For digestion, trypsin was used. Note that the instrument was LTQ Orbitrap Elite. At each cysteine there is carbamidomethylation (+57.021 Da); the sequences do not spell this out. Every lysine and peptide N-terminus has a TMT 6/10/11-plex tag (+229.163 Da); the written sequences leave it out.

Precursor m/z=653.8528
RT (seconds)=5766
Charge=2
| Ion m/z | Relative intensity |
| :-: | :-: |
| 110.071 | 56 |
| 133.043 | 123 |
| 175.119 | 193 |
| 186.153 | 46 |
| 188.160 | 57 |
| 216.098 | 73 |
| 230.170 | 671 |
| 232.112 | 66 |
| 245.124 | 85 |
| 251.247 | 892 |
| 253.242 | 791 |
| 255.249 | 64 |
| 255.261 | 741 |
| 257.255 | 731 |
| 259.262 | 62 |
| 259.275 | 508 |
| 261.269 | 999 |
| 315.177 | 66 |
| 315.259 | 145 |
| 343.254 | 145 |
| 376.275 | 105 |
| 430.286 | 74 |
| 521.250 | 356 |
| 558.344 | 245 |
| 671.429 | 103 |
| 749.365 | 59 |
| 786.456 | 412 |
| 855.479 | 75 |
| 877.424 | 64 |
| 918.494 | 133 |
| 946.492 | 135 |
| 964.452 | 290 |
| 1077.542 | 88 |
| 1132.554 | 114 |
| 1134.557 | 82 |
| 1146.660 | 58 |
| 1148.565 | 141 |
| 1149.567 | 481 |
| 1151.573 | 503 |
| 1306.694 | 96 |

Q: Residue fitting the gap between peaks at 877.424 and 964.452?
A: Observed difference: 87.028. Matching residue: serine (S). Residue mass: 87.032.

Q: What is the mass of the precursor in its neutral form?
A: It is 1305.691 Da, since (m/z − 1.00728) × 2 gives that value.

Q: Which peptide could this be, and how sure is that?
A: LSQLDCVSR
Est. probability: 0.99

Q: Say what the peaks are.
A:
y1 175.12
y4 521.25
y6 749.37
y7 877.42
y8 964.45
b1 343.25
b2 430.29
b3 558.34
b4 671.43
b5 786.46
b6 946.49
y2-NH3 245.12
a1 315.26
a6 918.49
precursor 1306.69
immonium C(cam) 133.04
cleaved tag 230.17